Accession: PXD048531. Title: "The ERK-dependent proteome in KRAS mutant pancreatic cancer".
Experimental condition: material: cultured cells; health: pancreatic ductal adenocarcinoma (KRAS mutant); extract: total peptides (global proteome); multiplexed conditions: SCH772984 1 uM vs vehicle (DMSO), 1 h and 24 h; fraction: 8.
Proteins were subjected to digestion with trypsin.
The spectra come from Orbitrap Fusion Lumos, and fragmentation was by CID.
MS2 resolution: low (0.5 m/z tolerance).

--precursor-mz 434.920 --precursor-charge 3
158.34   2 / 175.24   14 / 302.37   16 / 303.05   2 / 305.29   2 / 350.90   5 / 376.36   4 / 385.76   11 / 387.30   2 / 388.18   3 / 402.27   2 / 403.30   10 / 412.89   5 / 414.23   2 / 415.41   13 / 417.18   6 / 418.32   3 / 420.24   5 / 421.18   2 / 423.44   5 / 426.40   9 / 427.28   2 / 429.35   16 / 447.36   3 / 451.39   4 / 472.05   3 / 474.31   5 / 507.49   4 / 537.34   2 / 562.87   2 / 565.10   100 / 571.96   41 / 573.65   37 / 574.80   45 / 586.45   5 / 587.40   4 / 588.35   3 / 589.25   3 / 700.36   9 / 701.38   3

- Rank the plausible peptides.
  (+304.21)-AARPEIADR
Confidence: 99%
Runners-up: none

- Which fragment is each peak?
  175.24 → y1
474.31 → y4
376.36 → b1
447.36 → b2
415.41 → b5 2+
472.05 → b6 2+
507.49 → b7 2+
565.10 → b8 2+
302.37 → y5 2+ or b3 2+
700.36 → y6 or b4

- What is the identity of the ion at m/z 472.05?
  m/z 472.05 corresponds to b6 2+, i.e. the first 6 residues (AARPEI), charge 2+.

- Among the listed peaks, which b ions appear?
  b1, b2, b5, b6, b7 and b8.